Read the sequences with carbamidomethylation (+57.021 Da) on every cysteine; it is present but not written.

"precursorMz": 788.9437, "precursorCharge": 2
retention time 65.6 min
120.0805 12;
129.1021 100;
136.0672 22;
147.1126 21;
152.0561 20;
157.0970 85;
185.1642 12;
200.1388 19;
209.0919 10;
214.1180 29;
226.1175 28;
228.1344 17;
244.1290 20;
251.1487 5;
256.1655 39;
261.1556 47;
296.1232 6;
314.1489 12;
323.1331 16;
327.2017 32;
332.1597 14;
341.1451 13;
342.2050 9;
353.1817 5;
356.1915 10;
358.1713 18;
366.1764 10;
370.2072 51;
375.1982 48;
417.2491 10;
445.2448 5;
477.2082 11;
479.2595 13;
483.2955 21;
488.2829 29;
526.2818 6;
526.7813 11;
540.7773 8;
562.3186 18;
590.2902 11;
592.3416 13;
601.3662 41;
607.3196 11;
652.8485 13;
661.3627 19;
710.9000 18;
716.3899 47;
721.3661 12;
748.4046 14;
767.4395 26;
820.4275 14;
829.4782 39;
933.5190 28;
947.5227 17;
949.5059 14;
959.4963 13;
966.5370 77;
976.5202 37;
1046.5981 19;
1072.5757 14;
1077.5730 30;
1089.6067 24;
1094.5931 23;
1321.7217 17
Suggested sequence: [+43.0058]-LVNLQHLDLLNNK
Confidence: good, 85%
Alternatives: something unlisted, speculative, 15%
Molecular formula: C69H117N21O21
Monoisotopic mass: 1575.8733 Da
Matched intensity: 73%
Bonds covered: 12 of 12
Measured neutral mass: 1575.873 Da
Matched peaks: 129.1021 -> a1+, 147.1126 -> y1+, 157.0970 -> b1+, 200.1388 -> internal NL-CO, 214.1180 -> internal VN, 228.1344 -> internal NL, 244.1290 -> y2-NH3+, 251.1487 -> internal HL, 256.1655 -> b2+, 261.1556 -> y2+, 327.2017 -> internal VNL, 342.2050 -> internal LDL, 353.1817 -> b3-NH3+, 356.1915 -> internal NLQ, 358.1713 -> y3-NH3+, 366.1764 -> internal HLD, 370.2072 -> b3+, 375.1982 -> y3+, 479.2595 -> internal HLDL, 483.2955 -> b4+, 488.2829 -> y4+, 601.3662 -> y5+, 652.8485 -> y11-NH3++, 661.3627 -> y11++, 710.9000 -> y12++, 716.3899 -> y6+, 748.4046 -> b6+, 829.4782 -> y7+, 949.5059 -> y8-NH3+, 959.4963 -> b8-NH3+, 966.5370 -> y8+, 976.5202 -> b8+, 1072.5757 -> b9-NH3+, 1077.5730 -> y9-NH3+, 1089.6067 -> b9+, 1094.5931 -> y9+, 1321.7217 -> y11+

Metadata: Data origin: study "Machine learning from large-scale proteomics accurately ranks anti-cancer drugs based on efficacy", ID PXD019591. Sample organism: Homo sapiens. Sample details: material: cancer cell line. Cleavage enzyme: trypsin. Acquired on Q Exactive Plus.